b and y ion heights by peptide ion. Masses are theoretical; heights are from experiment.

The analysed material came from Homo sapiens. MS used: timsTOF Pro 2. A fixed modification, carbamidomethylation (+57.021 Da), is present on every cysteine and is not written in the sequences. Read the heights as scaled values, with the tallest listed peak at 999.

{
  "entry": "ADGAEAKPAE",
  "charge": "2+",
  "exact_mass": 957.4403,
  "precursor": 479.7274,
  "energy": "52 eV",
  "peaks": [[187.071,662,"b2"],[219.098,601,"y2"],[244.093,846,"b3"],[316.150,999,"y3"],[444.245,571,"y4"],[515.282,550,"y5"],[644.325,591,"y6"]]
}

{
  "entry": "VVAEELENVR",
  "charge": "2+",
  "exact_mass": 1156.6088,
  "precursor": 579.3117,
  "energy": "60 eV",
  "peaks": [[175.119,294,"y1"],[199.144,199,"b2"],[274.187,348,"y2"],[388.230,37,"y3"],[399.224,41,"b4"],[517.273,211,"y4"],[528.266,352,"b5"],[630.357,999,"y5"],[759.400,452,"y6"],[888.442,551,"y7"],[959.479,452,"y8"],[1058.548,182,"y9"]]
}

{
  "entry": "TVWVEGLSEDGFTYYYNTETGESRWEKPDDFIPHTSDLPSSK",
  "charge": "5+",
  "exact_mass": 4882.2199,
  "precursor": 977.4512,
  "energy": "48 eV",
  "peaks": [[147.113,375,"y1"],[201.123,999,"b2"],[321.177,381,"y3"],[387.203,462,"b3"],[418.230,127,"y4"],[486.271,283,"b4"],[531.314,156,"y5"],[646.341,439,"y6"],[785.419,381,"b7"],[834.420,243,"y8"],[1068.532,248,"y10"],[1171.574,260,"y20++"],[1320.611,225,"b12"],[1443.711,52,"y13"],[1655.791,64,"y15"],[1910.848,75,"b16"]]
}

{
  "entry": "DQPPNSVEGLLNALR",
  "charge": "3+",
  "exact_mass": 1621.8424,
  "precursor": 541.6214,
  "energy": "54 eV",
  "peaks": [[175.119,212,"y1"],[244.093,185,"b2"],[288.203,78,"y2"],[341.146,215,"b3"],[350.229,157,"y6++"],[359.240,157,"y3"],[438.198,88,"b4"],[473.283,999,"y4"],[552.241,102,"b5"],[586.367,291,"y5"],[639.273,180,"b6"],[641.859,224,"y12++"],[690.386,173,"y13++"],[699.451,108,"y6"],[738.342,74,"b7"],[754.415,51,"y14++"],[756.473,427,"y7"],[885.515,489,"y8"],[924.406,78,"b9"],[984.584,62,"y9"],[1071.616,196,"y10"],[1185.659,99,"y11"],[1282.711,55,"y12"]]
}

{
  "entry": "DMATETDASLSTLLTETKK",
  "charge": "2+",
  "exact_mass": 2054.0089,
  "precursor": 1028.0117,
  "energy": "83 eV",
  "peaks": [[247.075,999,"b2"],[318.112,569,"b3"],[376.255,480,"y3"],[548.202,696,"b5"],[606.346,632,"y5"],[719.430,784,"y6"],[764.277,557,"b7"],[832.514,114,"y7"],[933.562,759,"y8"],[1020.594,303,"y9"],[1133.678,164,"y10"],[1220.710,873,"y11"],[1223.510,531,"b12"],[1291.747,367,"y12"],[1406.774,253,"y13"],[1507.821,759,"y14"],[1636.864,455,"y15"],[1737.912,266,"y16"]]
}

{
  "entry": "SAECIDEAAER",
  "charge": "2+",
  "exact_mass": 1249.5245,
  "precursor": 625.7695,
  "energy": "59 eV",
  "peaks": [[159.076,83,"b2"],[175.119,92,"y1"],[288.119,111,"b3"],[304.162,102,"y2"],[375.199,70,"y3"],[446.236,148,"y4"],[448.150,87,"b4"],[561.234,65,"b5"],[575.278,586,"y5"],[690.305,999,"y6"],[803.389,284,"y7"],[947.378,26,"b9"],[963.420,350,"y8"],[1092.463,138,"y9"]]
}

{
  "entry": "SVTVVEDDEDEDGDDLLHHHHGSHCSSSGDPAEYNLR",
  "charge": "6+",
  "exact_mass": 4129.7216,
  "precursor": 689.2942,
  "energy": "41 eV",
  "peaks": [[175.119,971,"y1"],[187.108,999,"b2"],[288.155,136,"b3"],[288.203,82,"y2"],[387.224,108,"b4"],[402.246,66,"y3"],[565.309,149,"y4"],[694.352,141,"y5"],[765.389,93,"y6"],[862.442,14,"y7"],[937.398,85,"y17++"],[977.469,56,"y8"]]
}

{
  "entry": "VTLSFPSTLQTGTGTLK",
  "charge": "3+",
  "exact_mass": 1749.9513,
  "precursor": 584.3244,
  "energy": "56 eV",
  "peaks": [[201.123,478,"b2"],[260.197,999,"y2"],[288.671,642,"y6++"],[314.207,345,"b3"],[339.195,242,"y7++"],[361.245,230,"y3"],[401.239,545,"b4"],[403.224,381,"y8++"],[418.266,678,"y4"],[519.314,400,"y5"],[548.308,472,"b5"],[576.335,605,"y6"],[645.361,194,"b6"],[677.383,593,"y7"],[805.441,575,"y8"],[918.525,460,"y9"],[1019.573,248,"y10"],[1106.605,357,"y11"],[1203.658,497,"y12"],[1333.700,291,"b13"],[1437.758,260,"y14"]]
}

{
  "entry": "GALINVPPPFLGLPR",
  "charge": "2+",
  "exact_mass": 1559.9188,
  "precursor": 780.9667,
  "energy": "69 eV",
  "peaks": [[175.119,214,"y1"],[242.150,552,"b3"],[272.172,118,"y2"],[385.256,186,"y3"],[442.277,152,"y4"],[469.277,136,"b5"],[555.361,146,"y5"],[568.345,285,"b6"],[702.430,133,"y6"],[799.482,28,"y7"],[859.504,124,"b9"],[896.535,59,"y8"],[993.588,999,"y9"],[1092.656,155,"y10"],[1206.699,143,"y11"]]
}

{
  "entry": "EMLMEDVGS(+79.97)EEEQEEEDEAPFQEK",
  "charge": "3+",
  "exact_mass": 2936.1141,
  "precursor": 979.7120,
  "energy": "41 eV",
  "peaks": [[147.113,999,"y1"],[261.090,318,"b2"],[276.145,203,"y4++"],[374.174,230,"b3"],[404.214,292,"y3"],[505.215,168,"b4"],[551.282,393,"y4"],[634.258,186,"b5"],[648.335,858,"y5"],[719.372,225,"y6"],[749.284,225,"b6"],[848.353,230,"b7"],[848.415,186,"y7"],[905.374,168,"b8"],[963.442,274,"y8"],[1092.484,371,"y9"],[1221.527,119,"y10"],[1350.570,265,"y11"],[1587.559,106,"b13"],[1607.671,217,"y13"]]
}

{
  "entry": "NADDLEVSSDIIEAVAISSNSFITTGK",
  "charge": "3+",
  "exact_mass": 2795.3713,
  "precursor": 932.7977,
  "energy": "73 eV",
  "peaks": [[260.160,341,"y5++"],[301.114,541,"b3"],[305.182,441,"y3"],[406.230,999,"y4"],[416.141,766,"b4"],[519.314,533,"y5"],[529.225,599,"b5"],[613.325,308,"y12++"],[658.268,533,"b6"],[666.382,466,"y6"],[753.414,541,"y7"],[757.336,191,"b7"],[844.368,358,"b8"],[867.457,333,"y8"],[931.400,475,"b9"],[954.489,558,"y9"],[1041.521,575,"y10"],[1046.427,533,"b10"],[1134.584,391,"y22++"],[1154.605,400,"y11"],[1159.511,549,"b11"],[1225.642,858,"y12"],[1272.595,350,"b12"],[1324.711,358,"y13"],[1395.748,391,"y14"],[1401.638,158,"b13"],[1472.675,250,"b14"],[1524.790,208,"y15"]]
}

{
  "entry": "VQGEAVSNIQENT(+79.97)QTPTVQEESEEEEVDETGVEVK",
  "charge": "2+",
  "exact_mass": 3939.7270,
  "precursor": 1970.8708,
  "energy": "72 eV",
  "peaks": [[375.224,569,"y3"],[414.198,746,"b4"],[485.235,557,"b5"],[531.314,936,"y5"],[584.304,519,"b6"],[632.361,632,"y6"],[671.336,480,"b7"],[761.404,961,"y7"],[785.379,683,"b8"],[876.431,569,"y8"],[898.463,999,"b9"],[975.499,291,"y9"],[1026.521,531,"b10"],[1104.542,594,"y10"],[1155.564,658,"b11"],[1269.607,557,"b12"],[1362.627,607,"y12"],[1578.680,379,"b14"],[1679.727,594,"b15"]]
}

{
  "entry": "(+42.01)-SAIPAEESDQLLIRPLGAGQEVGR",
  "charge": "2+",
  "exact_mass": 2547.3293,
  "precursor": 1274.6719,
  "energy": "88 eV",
  "peaks": [[331.209,759,"y3"],[411.224,999,"b4"],[588.310,719,"y5"],[645.331,653,"y6"],[773.390,639,"y8"],[886.474,480,"y9"],[983.527,400,"y10"],[1070.464,626,"b10"],[1606.939,133,"y15"]]
}